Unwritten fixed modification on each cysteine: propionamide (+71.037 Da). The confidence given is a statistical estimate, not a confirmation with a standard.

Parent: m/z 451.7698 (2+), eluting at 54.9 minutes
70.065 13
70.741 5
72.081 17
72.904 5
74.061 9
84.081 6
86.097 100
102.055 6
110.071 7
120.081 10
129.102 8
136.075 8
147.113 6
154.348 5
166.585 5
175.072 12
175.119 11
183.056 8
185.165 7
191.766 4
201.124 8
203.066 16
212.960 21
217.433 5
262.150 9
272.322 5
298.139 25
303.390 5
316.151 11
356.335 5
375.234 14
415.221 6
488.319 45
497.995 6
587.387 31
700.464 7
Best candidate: DSLVLLSR, probability 0.99
Chemical formula: C39H71N11O13
Precursor error: +2.0 ppm
Matched intensity: 67%
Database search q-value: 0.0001
Source protein: Probable cytosolic iron-sulfur protein assembly protein CIAO1 (CIAO1, Q32PJ6)
Species: Bos taurus
Observed mass: 901.525 Da
Ions assigned: 175.119 -> y1 | 262.150 -> y2 | 375.234 -> y3 | 488.319 -> y4 | 587.387 -> y5 | 700.464 -> y6 | 203.066 -> b2 | 316.151 -> b3 | 415.221 -> b4 | 298.139 -> b3-H2O | 175.072 -> a2 | 201.124 -> internal SL | 72.081 -> immonium V | 86.097 -> immonium L/I

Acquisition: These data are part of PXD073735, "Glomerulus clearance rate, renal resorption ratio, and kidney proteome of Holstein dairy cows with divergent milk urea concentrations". The specimen is from Bos taurus. Peptides were generated by digestion with trypsin. The instrument used was Q Exactive HF.